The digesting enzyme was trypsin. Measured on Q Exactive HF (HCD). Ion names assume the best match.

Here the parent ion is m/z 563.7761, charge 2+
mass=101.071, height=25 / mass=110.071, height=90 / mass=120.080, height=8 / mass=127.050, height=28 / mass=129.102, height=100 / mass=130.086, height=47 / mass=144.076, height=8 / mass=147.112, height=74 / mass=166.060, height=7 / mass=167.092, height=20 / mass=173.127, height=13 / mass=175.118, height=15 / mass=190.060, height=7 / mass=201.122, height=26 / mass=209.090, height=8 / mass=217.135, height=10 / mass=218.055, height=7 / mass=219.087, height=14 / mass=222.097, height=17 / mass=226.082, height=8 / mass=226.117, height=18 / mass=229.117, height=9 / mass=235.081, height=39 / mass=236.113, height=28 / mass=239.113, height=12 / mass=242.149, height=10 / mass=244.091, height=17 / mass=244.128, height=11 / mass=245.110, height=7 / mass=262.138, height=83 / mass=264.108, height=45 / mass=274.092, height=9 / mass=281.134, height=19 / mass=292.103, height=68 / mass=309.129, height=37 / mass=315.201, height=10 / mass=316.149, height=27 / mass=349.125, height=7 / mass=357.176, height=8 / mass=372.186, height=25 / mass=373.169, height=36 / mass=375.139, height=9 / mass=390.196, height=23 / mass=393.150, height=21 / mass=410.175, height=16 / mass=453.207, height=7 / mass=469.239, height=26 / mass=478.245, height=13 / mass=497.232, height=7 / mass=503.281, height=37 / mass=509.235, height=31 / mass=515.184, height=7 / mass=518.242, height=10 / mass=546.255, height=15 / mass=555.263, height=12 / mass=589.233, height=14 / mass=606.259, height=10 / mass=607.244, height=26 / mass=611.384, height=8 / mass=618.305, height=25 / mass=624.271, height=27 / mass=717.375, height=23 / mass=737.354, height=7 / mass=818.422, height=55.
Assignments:
147.112 y(1) +K
262.138 y(2) +D
390.196 y(3) +Q
503.281 y(4) +I
618.305 y(5) +D
717.375 y(6) +V
818.422 y(7) +T
478.245 y(8)++ +H
309.129 b(2) +[+57.0215]-NH
410.175 b(3) +T
624.271 b(5) +VD
737.354 b(6) +I
129.102 y(1)-H2O
130.086 y(1)-NH3
244.128 y(2)-H2O
245.110 y(2)-NH3
372.186 y(3)-H2O
373.169 y(3)-NH3
469.239 y(8)-H2O++
292.103 b(2)-NH3
393.150 b(3)-NH3
606.259 b(5)-H2O
607.244 b(5)-NH3
144.076 a(1)
281.134 a(2)
555.263 prec-NH3++
173.127 int(TV-CO)
201.122 int(TV)
229.117 int(DI)
239.113 int(HT)
242.149 int(IQ)
244.091 int(QD)
316.149 int(TVD)
357.176 int(DIQ)
453.207 int(HTVD)
101.071 imm Q
110.071 imm H
Plausible peptides:
* [+57.0215]-NHTVDIQDK (confidence 80%)
* NH[+57.0215]TVDIQDK (confidence 5%)
The peaks do not settle the modification site.
Neutral mass: 1125.538 Da